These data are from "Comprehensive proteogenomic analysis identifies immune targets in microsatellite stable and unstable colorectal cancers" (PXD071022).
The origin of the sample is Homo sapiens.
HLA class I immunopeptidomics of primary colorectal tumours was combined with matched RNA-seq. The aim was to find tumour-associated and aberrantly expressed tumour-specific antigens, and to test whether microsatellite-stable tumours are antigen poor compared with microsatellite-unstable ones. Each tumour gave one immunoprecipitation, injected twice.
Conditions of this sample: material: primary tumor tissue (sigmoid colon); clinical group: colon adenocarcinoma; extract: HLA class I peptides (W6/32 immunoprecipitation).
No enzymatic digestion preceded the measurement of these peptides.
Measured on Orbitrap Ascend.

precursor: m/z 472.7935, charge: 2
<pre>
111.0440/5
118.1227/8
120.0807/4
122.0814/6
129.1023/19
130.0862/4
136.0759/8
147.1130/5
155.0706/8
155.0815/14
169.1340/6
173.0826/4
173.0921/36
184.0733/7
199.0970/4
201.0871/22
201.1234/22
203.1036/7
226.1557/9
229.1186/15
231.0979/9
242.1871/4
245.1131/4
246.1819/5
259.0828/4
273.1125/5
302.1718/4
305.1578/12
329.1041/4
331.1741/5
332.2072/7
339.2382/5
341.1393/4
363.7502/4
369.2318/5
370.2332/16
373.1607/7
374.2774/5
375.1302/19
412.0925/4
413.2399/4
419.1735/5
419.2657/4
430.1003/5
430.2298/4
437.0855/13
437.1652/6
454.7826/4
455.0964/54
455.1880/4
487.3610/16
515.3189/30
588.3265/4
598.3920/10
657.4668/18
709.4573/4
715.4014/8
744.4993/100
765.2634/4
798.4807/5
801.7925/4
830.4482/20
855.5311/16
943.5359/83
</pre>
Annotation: 129.1023 [y1-18], 130.0862 [y1-17], 147.1130 [y1], 173.0921 [a2], 201.0871 [b2], 246.1819 [y2], 363.7502 [y7-18^2+], 374.2774 [y3], 487.3610 [y4], 657.4668 [y6], 744.4993 [y7], 798.4807 [b8], 855.5311 [y8-18]
Sequence: AESGIIKVK
ID confidence: very high
Next best: none in contention
Chemical formula: C42H77N11O13; Calculated mass: 943.5702 Da; Intensity explained: 33%; Bonds covered: 6 of 8; Protein: Protein MON2 homolog (MON2, Q7Z3U7); Position in protein: 39-47; Organism: Homo sapiens; Order not fixed by the main ion series: A1-E2, G4-I5